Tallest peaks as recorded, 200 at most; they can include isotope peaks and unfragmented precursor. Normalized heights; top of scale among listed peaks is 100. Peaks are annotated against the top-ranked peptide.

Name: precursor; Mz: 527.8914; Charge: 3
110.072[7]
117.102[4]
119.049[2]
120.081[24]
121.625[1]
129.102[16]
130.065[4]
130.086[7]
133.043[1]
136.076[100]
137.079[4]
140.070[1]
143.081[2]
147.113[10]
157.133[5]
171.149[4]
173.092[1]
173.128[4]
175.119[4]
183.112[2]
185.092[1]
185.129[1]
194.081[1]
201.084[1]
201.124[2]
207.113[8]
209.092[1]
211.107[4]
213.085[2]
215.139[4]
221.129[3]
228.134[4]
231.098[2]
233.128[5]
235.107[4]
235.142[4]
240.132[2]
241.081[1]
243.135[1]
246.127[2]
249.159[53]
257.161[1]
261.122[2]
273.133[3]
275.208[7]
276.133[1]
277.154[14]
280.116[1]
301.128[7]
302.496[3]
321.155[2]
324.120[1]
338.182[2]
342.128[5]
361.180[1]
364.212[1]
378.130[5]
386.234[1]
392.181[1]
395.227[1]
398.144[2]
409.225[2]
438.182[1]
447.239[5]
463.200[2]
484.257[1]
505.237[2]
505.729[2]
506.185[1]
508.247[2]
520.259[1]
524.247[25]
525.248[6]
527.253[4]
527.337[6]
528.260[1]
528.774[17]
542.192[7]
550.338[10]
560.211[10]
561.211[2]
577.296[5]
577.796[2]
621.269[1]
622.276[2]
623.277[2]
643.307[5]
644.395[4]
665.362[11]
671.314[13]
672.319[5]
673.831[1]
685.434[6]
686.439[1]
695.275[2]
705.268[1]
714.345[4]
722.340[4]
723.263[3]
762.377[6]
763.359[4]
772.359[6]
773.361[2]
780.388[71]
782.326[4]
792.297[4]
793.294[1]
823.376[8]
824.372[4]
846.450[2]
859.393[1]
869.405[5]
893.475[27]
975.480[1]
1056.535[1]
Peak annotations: H immonium = 110.072, F immonium = 120.081, Y immonium = 136.076, Y immonium isotope = 137.079, a2 = 273.133, b2 = 301.128, y2-NH3 = 321.155, y2 = 338.182, b3-H2O = 398.144, y4 = 524.247, y4 isotope = 525.248, b5-H2O = 542.192, b5 = 560.211, b5 isotope = 561.211, y5 = 671.314, y5 isotope = 672.319, a6 = 695.275, b6-H2O = 705.268, b6 = 723.263, y6 = 772.359, y6 isotope = 773.361, b7-H2O = 792.297, b7-H2O isotope = 793.294, y7 = 859.393
Peptide call: HYDGSYSTFGERY
Probability: 0.99
Modifications: none
Formula: C71H92N18O24
Theoretical neutral mass: 1580.6532 Da
Matched intensity: 34%
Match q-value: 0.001
Protein match: Alpha-2-macroglobulin (A2M, P01023)
Residues: 1020-1032
Species: Homo sapiens
Measured neutral mass: 1580.652 Da
Residues whose order the peaks leave open: H1-Y2, D3-S5, G10-E11, R12-Y13

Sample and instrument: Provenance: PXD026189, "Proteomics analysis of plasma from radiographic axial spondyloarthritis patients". Origin (species): Homo sapiens. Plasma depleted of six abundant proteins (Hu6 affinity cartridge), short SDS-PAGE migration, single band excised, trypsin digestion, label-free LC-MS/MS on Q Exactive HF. Experimental condition: material: depleted plasma; time: baseline; treatment: none (pre-treatment); clinical group: axial spondyloarthritis, non-responder. The protease here was trypsin. The measurements were made on Q Exactive HF.